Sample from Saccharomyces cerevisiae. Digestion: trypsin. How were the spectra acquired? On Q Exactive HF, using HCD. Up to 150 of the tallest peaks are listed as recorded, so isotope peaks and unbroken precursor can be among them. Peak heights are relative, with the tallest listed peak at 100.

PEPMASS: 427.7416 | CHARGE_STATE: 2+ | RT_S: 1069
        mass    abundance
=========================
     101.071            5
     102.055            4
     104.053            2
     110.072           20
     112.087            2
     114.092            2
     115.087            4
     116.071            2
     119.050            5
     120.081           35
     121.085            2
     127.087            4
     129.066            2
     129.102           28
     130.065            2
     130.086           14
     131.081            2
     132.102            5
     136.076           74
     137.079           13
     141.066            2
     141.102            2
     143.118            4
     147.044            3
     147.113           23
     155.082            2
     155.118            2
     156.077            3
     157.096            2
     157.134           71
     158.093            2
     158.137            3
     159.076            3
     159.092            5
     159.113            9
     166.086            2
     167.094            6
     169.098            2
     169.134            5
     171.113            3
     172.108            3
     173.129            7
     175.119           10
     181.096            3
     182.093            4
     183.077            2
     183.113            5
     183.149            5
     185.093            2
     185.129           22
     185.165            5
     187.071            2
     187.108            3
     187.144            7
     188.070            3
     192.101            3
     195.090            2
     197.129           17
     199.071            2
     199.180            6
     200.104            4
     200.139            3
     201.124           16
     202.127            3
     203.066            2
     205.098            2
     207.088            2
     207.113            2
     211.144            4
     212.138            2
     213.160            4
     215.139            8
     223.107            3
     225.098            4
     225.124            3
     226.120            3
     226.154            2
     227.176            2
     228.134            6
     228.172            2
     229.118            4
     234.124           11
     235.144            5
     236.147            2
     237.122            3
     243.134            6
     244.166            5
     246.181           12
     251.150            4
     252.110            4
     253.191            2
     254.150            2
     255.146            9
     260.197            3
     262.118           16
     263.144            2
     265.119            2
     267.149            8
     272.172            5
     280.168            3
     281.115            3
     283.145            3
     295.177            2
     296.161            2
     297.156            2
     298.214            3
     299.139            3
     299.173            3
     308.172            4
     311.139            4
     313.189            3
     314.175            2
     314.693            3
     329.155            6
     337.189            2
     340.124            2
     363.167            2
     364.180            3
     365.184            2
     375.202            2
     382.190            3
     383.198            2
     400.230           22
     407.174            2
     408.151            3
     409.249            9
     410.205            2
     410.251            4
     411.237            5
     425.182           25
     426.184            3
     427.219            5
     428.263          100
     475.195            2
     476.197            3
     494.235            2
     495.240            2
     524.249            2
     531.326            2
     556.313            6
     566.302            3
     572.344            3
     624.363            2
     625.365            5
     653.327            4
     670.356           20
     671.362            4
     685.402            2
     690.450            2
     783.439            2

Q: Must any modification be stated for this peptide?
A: No, none.

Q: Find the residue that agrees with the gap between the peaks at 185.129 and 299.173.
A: Observed 114.044, residue mass 114.043, matched to asparagine (N).

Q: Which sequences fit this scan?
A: AINFYVK
How sure: 0.98

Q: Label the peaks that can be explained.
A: 120.081 is imm. F; 121.085 is imm. F 13C; 129.102 is y1-H2O; 130.086 is y1-NH3; 136.076 is imm. Y; 137.079 is imm. Y 13C; 147.113 is y1; 157.134 is a2; 158.137 is a2 13C; 185.129 is b2; 228.172 is y2-H2O; 246.181 is y2; 299.173 is b3; 375.202 is internal INF; 409.249 is y3; 410.205 is internal FYV; 410.251 is y3 13C; 425.182 is internal NFY; 426.184 is internal NFY 13C; 524.249 is internal NFYV; 556.313 is y4; 653.327 is y5-NH3; 670.356 is y5; 671.362 is y5 13C; 783.439 is y6

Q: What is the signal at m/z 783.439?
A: What appears at m/z 783.439 is y6, namely the last 6 residues (INFYVK), charge 1+.

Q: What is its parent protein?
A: Clathrin heavy chain (CHC1, P22137), residues 1413 to 1419.